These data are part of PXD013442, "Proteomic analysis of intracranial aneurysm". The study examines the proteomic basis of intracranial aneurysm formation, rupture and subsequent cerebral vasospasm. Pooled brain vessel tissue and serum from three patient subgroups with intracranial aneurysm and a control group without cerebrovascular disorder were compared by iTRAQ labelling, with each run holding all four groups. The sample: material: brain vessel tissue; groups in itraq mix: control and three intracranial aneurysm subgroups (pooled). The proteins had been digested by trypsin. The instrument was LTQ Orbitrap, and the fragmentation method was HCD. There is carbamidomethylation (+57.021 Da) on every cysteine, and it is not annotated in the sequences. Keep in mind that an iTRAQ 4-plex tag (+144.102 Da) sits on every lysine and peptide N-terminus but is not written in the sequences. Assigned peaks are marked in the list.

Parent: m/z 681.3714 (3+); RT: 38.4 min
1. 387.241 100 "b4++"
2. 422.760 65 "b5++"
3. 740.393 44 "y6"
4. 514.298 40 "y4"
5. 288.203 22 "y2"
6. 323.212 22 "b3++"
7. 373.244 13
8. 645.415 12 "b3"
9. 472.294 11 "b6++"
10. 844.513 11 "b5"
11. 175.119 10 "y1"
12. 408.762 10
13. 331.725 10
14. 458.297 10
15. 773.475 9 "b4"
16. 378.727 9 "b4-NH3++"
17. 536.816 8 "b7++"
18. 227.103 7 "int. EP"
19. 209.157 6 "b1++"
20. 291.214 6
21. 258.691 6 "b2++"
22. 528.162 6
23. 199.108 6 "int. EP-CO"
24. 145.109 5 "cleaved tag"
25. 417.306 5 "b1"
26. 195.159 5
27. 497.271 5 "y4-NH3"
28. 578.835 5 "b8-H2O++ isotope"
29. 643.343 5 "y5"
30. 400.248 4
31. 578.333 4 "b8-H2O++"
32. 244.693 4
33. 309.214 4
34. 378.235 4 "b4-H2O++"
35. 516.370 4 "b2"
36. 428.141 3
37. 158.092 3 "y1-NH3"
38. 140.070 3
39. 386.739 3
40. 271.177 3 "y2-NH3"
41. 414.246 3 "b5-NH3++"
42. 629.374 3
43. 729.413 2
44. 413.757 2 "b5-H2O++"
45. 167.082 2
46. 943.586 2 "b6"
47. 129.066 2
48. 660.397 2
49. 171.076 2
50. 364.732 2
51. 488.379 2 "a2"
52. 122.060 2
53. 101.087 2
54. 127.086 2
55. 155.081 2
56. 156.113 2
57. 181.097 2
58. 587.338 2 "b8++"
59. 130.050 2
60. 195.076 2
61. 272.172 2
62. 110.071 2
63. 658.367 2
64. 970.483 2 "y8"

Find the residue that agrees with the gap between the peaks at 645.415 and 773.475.
Here the gap is 128.060, a match for glutamine (Q) with its residue mass of 128.059.

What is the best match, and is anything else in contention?
KVEQAVETEPEPELR (0.99)

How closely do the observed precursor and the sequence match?
We calculate m/z 681.3718, so the error is -0.6 ppm.

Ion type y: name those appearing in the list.
y1, y2, y4, y5, y6 and y8.

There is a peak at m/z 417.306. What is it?
m/z 417.306 corresponds to b1, i.e. the first residue (K), charge 1+.